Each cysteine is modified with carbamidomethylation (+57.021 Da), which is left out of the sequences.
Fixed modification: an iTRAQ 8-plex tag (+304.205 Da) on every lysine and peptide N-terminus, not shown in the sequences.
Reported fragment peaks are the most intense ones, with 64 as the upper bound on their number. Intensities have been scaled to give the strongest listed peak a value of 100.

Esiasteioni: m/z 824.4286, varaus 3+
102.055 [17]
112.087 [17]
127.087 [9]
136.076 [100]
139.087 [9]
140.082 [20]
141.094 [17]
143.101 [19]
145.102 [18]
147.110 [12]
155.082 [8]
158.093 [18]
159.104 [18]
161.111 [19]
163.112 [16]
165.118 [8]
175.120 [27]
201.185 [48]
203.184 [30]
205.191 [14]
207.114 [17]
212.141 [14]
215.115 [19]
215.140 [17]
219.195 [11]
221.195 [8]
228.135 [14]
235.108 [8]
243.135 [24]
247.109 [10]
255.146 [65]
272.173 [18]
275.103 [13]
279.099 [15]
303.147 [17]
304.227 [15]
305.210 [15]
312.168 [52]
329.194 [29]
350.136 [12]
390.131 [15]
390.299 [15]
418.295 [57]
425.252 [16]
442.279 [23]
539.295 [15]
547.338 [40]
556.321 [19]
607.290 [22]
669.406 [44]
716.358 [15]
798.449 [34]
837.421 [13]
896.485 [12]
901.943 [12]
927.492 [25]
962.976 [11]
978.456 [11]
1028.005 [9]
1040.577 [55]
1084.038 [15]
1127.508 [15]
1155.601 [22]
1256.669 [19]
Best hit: IEYDAYRTDLEELNLGPR
Est. probability: 99%
Modified residues: only the fixed ones
Chemical formula: C102[13C]7H171N28[15N]O36
Monoisotopic mass: 2470.2647 Da
Intensity explained: 66%
Bond coverage: 12 of 17
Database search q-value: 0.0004
Protein match: Arfaptin-1 (Arfip1, Q9JHU5)
Location: 258-275
Assignments: 102.055 (imm. E), 112.087 (imm. R-NH3), 127.087 (int GP-CO), 136.076 (imm. Y), 155.082 (int GP), 158.093 (y1-NH3), 175.120 (y1), 207.114 (int AY-CO), 215.140 (int LE-CO), 228.135 (int LN), 235.108 (int AY), 243.135 (int LE), 255.146 (y2-NH3), 272.173 (y2), 279.099 (int YD), 305.210 (whole tag), 312.168 (y3-NH3), 329.194 (y3), 350.136 (int YDA), 390.299 (a1), 418.295 (b1), 425.252 (y4-NH3), 442.279 (y4), 539.295 (y5-NH3), 547.338 (b2), 556.321 (y5), 669.406 (y6), 716.358 (b9++), 798.449 (y7), 837.421 (b11++), 901.943 (b12++), 927.492 (y8), 962.976 (y16++), 1040.577 (y9), 1155.601 (y10)

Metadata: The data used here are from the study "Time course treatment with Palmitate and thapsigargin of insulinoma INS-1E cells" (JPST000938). This one is from Rattus rattus. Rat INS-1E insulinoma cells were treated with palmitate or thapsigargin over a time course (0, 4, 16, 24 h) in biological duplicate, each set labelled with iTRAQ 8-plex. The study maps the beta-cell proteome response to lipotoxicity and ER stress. Experimental condition: material: INS-1E insulinoma cells; strain: INS-1E. enzyme=trypsin. Instrument: LTQ Orbitrap Velos, HCD.